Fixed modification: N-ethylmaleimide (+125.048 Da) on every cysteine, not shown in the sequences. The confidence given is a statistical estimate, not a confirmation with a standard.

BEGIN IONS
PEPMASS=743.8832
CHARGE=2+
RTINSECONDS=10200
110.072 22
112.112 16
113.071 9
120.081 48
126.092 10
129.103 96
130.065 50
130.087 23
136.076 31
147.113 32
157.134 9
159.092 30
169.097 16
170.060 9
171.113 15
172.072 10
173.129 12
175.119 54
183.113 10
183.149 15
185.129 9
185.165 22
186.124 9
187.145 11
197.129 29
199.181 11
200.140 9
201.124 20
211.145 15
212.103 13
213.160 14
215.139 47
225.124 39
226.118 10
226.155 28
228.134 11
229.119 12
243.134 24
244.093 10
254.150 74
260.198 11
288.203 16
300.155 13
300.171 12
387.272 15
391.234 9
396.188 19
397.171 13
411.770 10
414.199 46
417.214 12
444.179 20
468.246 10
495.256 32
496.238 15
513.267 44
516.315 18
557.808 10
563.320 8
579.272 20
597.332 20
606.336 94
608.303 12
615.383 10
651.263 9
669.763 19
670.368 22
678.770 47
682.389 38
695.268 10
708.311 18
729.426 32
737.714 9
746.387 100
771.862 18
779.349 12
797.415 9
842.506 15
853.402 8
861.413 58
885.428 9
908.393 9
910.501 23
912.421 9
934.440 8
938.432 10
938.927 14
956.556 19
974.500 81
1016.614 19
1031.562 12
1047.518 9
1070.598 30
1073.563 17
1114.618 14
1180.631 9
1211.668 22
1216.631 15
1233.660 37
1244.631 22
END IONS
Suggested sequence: [+42.0106]-SLGNVIDPM[+15.9949]DVIR
P(correct): 60%
Precursor neutral mass: 1485.752 Da
Assignments:
ion	m/z
y1	175.119
y2	288.203
y3	387.272
y6	746.387
y7	861.413
y8	974.500
y9	1073.563
y11	1244.631
b2	243.134
b3	300.155
b4	414.199
b5	513.267
y6-CH4SO	682.389
y7-CH4SO	797.415
y8-CH4SO	910.501
y11-CH4SO	1180.631
b2-H2O	225.124
b4-H2O	396.188
b4-NH3	397.171
b5-H2O	495.256
b5-NH3	496.238
a2	215.139

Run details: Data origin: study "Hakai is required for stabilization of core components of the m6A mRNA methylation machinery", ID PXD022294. The biological source of the sample is Drosophila melanogaster. Sample details: strain: S2R+; material: cells; genotype: control knockdown (lacZ dsRNA). Digestion enzyme: trypsin. Note that the data were acquired on Q Exactive Plus with HCD fragmentation.